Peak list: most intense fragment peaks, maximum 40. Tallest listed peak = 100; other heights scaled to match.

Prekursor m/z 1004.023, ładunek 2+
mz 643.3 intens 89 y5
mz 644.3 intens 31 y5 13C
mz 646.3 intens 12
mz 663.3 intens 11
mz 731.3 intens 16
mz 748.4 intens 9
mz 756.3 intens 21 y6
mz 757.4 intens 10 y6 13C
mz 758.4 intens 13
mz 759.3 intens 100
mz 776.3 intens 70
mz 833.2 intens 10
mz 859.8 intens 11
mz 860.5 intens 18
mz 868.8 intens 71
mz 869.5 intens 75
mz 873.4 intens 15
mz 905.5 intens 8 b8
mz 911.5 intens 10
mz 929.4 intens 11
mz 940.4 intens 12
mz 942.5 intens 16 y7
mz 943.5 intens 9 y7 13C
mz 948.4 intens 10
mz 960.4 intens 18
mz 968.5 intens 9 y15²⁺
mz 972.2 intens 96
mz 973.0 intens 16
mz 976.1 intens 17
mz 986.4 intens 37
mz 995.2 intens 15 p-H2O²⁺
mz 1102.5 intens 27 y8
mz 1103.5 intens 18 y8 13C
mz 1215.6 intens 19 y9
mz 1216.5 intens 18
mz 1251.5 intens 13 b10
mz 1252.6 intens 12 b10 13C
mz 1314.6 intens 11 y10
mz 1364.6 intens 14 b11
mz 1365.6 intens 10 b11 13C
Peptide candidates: {"AIVVM[Oxidation]YVIC[Carbamidomethyl]WLPYHAR": "99%"}
Cleavages seen: 7 of 15
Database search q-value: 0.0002
Measured neutral mass: 2006.031 Da
Residues the ladder does not order: I2-Y6, P12-R16

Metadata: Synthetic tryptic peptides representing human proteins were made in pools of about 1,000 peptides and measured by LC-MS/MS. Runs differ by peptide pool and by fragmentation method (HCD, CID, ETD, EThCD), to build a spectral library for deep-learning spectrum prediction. Sample conditions: run type: standard; material: synthetic tryptic peptide pool. Recorded with CID fragmentation (instrument: Orbitrap Fusion ETD). Expect fragment mass errors of up to 0.5 m/z. These are synthetic peptides, not a digest.